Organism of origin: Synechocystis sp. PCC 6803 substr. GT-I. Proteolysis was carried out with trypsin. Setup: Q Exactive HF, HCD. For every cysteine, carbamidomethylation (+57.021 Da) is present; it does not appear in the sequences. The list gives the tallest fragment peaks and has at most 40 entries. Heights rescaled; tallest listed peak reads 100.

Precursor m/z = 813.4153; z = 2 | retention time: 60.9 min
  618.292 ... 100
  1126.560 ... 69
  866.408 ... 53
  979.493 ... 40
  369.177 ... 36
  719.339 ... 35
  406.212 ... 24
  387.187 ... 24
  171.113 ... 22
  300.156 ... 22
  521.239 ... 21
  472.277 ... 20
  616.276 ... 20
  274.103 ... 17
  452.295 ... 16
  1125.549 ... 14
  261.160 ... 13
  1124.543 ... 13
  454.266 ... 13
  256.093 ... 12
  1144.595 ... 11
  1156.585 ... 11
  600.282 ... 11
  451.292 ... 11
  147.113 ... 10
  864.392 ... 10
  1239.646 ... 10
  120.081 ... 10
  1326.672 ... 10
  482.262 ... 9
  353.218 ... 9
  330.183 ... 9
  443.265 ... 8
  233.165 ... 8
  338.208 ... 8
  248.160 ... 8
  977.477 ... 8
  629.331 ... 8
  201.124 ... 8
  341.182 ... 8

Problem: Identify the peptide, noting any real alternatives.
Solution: IGESIFLFTPN[Deamidated]CVK, 0.99

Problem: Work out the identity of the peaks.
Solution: 120.081 (Imm-F) | 147.113 (y1) | 171.113 (b2) | 201.124 (internal SI) | 233.165 (internal IF-CO) | 256.093 (internal GES-H2O) | 261.160 (internal IF) | 274.103 (internal GES) | 300.156 (b3) | 369.177 (b4-H2O) | 387.187 (b4) | 406.212 (y3) | 482.262 (b5-H2O) | 521.239 (y4) | 618.292 (y5) | 629.331 (b6-H2O) | 719.339 (y6) | 866.408 (y7) | 979.493 (y8) | 1126.560 (y9) | 1239.646 (y10) | 1326.672 (y11)

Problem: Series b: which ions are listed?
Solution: b2, b3 and b4.

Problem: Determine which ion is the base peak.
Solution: At m/z 618.292: y5, corresponding to the last 5 residues (PNCVK), charge 1+.

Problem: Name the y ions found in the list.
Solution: y1, y3, y4, y5, y6, y7, y8, y9, y10 and y11.